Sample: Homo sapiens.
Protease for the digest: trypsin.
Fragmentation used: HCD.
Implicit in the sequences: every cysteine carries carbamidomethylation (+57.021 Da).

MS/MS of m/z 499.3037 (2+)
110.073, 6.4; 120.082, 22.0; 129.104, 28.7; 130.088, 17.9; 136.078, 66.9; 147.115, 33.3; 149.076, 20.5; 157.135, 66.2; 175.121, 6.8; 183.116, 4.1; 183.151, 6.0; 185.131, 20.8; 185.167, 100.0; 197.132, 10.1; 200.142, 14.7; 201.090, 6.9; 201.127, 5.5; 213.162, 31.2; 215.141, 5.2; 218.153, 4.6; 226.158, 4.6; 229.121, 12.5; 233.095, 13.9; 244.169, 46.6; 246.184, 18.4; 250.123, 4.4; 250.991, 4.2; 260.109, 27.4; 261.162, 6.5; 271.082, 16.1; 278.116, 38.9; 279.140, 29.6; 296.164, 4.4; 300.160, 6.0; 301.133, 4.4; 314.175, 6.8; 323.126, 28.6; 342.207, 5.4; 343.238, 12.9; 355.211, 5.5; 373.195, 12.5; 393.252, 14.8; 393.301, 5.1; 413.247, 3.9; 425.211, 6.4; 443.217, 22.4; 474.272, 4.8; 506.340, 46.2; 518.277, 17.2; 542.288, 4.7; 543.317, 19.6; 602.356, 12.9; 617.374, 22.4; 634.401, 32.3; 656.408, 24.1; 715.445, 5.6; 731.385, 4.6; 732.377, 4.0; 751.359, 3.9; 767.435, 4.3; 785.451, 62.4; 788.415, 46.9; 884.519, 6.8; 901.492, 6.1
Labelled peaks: y1 +K 147.115 | y2 +P 244.169 | y3 +V 343.238 | y5 +AQ(+0.98) 543.317 | y6 +I 656.408 | y7 +E 785.451 | y8 +V 884.519 | b2 +LV 213.162 | b3 +E 342.207 | y1-H2O 129.104 | y1-NH3 130.088 | y2-H2O 226.158 | y7-H2O 767.435 | a2 185.167 | EIA-H2O internal 296.164 | AQ(+0.98)V internal 300.160 | EIA internal 314.175 | VEIA internal 413.247 | EIAQ(+0.98) internal 443.217
What it could be:
1) LVEIAQ(+0.98)VPK [near certain]
Calculated monoisotopic mass: 996.5855 Da
Matched intensity: 38%
Source protein: UTP--glucose-1-phosphate uridylyltransferase (UGP2, Q16851)
Taxon: Homo sapiens